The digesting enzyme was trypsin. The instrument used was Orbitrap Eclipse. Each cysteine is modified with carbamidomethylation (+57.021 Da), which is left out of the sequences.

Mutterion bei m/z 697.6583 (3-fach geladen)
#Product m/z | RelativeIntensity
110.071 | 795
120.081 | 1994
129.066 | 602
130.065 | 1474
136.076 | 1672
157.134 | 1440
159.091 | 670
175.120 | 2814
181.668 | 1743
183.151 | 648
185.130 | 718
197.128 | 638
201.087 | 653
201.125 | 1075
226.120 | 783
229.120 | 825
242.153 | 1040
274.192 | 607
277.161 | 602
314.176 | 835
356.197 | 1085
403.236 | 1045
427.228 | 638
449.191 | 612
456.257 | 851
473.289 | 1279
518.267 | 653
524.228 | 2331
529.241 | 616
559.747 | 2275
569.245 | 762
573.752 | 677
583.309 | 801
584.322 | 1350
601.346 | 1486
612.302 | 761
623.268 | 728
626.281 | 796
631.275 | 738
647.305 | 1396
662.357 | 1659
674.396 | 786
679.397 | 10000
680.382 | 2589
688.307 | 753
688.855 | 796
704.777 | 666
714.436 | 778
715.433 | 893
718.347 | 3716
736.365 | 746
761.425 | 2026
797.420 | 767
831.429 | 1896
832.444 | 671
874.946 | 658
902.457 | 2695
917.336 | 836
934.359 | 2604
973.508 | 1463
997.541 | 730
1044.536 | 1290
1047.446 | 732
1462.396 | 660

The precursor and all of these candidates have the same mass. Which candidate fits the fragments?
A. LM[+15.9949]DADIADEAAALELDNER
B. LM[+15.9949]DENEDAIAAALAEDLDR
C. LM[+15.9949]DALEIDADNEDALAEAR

B, sequence LM[+15.9949]DENEDAIAAALAEDLDR.

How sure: 99%
Interpreted peaks: {"y(1) +R": 175.12, "y(3) +LD": 403.24, "y(4) +D": 518.27, "y(5) +E": 647.31, "y(6) +A": 718.35, "y(7) +L": 831.43, "y(8) +A": 902.46, "y(9) +A": 973.51, "y(10) +A": 1044.54, "b(8)": 934.36, "b(9) +I": 1047.45, "b(8)-NH3": 917.34, "internal LAE": 314.18}